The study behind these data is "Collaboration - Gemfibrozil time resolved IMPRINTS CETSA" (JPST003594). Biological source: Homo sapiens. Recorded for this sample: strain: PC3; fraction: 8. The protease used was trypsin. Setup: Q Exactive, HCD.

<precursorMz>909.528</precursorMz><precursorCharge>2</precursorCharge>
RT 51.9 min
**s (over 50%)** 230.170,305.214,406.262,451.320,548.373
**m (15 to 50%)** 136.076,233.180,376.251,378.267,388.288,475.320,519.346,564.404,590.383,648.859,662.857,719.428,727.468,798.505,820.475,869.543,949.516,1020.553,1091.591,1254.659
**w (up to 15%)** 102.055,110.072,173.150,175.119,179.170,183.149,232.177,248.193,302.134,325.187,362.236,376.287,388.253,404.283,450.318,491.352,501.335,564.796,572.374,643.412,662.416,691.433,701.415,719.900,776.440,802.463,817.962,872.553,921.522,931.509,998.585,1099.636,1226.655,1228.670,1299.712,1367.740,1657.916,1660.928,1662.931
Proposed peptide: [+304.2071]-TIAETEAAYLK[+304.2071] (0.99)
PTMs: a TMTpro tag on the N-terminus and a TMTpro tag on K11; Elemental formula: C70[13C]14H138N14[15N]4O25; Bond coverage: 10 of 10; Organism: Homo sapiens; Observed mass: 1817.041 Da
Fragment assignments: 102.06 [imm E], 136.08 [imm Y], 302.13 [int. AET], 305.21 [whole tag], 378.27 [a1], 406.26 [b1], 451.32 [y1], 491.35 [a2], 501.34 [b2-H2O], 519.35 [b2], 564.40 [y2], 572.37 [b3-H2O], 590.38 [b3], 691.43 [a4], 701.42 [b4-H2O], 719.43 [b4], 727.47 [y3], 798.51 [y4], 802.46 [b5-H2O], 820.48 [b5], 869.54 [y5], 921.52 [a6], 931.51 [b6-H2O], 949.52 [b6], 998.59 [y6], 1020.55 [b7], 1091.59 [b8], 1099.64 [y7], 1226.66 [a9], 1228.67 [y8], 1254.66 [b9], 1299.71 [y9], 1367.74 [b10]